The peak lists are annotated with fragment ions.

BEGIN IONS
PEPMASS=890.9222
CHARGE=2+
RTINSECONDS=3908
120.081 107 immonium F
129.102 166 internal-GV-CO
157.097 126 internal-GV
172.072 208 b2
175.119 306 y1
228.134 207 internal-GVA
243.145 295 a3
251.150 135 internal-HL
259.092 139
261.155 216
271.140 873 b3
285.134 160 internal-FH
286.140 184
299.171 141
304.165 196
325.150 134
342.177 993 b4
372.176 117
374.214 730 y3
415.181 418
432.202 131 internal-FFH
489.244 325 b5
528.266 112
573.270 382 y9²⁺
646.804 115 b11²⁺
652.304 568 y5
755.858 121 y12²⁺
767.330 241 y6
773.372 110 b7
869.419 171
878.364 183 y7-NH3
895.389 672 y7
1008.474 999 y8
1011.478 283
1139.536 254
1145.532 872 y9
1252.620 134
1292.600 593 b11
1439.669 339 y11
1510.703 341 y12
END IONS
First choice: (carb)-AGVAFFHLQDYDQAR, 0.99
Molecular formula: C80H113N23O24 | Backbone bonds with an ion: 12 of 14 | Observed mass: 1779.830 Da | Order not shown by the fragments: A1-G2, Q13-A14

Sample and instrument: Sample origin: Homo sapiens. Sample details: clinical group: histologically normal; time: adult; material: CD4+ T cells; extract: basic reversed-phase peptide fractionation; method: basic reversed-phase fractionation, LTQ Orbitrap Elite; fraction: 18. Peptides were generated by digestion with trypsin. Precursors were fragmented using HCD.